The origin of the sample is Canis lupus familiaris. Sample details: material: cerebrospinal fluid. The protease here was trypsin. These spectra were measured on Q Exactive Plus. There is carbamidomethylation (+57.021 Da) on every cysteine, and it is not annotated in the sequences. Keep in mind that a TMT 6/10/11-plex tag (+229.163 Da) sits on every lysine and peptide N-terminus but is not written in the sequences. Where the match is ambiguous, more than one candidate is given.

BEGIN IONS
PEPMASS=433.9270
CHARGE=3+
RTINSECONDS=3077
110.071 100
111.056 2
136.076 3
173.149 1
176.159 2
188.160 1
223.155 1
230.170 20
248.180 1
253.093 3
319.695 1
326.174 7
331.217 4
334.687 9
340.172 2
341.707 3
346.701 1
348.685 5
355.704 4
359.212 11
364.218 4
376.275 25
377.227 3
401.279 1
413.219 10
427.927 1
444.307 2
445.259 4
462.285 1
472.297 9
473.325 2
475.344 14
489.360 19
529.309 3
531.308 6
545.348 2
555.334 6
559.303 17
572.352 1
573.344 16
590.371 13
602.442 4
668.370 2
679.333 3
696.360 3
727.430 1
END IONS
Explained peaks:
376.275 → y(1) +K
475.344 → y(2) +V
590.371 → y(3) +D
727.430 → y(4) +H
364.218 → y(4)++
359.212 → b(1) +E
472.297 → b(2) +I
573.344 → b(3) +T
355.704 → b(4)++ +H
413.219 → b(5)++ +D
555.334 → b(3)-H2O
346.701 → b(4)-H2O++
331.217 → a(1)
545.348 → a(3)
427.927 → p-H2O+++
253.093 → int. HD
110.071 → immonium H
230.170 → intact tag
Assignment: EITHDVK, 0.99
Modified residues: only the fixed ones
Molecular formula: C52[13C]8H100N12[15N]2O17
Calculated monoisotopic mass: 1298.7600 Da
Precursor mass error: -0.6 ppm
Matched intensity: 68%
Backbone bonds with an ion: 6 of 6
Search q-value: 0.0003
Stretches of unproven order: none